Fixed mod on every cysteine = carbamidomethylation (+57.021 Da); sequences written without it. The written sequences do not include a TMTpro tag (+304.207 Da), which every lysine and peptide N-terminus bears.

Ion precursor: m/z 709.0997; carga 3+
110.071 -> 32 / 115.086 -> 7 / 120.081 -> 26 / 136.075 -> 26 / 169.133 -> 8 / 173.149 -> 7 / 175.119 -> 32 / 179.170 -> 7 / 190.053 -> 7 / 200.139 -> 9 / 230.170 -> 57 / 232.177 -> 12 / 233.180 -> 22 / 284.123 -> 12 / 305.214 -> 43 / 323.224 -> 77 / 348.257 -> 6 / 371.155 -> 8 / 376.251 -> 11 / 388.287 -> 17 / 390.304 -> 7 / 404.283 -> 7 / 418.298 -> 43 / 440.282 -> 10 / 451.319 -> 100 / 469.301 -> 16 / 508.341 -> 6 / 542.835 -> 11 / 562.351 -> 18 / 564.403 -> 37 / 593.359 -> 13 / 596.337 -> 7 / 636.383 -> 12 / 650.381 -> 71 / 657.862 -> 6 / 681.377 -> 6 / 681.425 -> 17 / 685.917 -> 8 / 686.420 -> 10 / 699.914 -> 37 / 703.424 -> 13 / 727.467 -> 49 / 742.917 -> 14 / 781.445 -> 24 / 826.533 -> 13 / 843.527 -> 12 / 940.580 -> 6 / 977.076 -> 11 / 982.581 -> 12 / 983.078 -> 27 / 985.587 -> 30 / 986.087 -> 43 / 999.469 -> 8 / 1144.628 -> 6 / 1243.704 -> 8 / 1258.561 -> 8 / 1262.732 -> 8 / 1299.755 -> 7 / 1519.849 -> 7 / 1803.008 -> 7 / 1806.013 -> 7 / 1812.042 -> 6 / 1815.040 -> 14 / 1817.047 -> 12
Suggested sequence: AKEFTNVYIK (99%)
Modifications: only the fixed ones; Formula: C81[13C]21H164N16[15N]6O25; Explained intensity: 42%; Backbone bonds with an ion: 8 of 9
Assigned peaks: 451.32 is y1; 650.38 is b6^2; 727.47 is y3; 305.21 is cleaved tag; 564.40 is y2; 699.91 is b7^2; 136.08 is immonium Y; 120.08 is immonium F; 781.45 is b8^2; 469.30 is b3^2; 593.36 is b5^2; 826.53 is y4; 703.42 is precursor-NH3^3; 542.84 is b4^2; 376.25 is b1; 1299.76 is b6; 940.58 is y5; 348.26 is a1

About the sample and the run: The specimen is from Homo sapiens. Proteolysis was carried out with trypsin. Peptides were fragmented with HCD and the spectra were recorded on Orbitrap Exploris 480.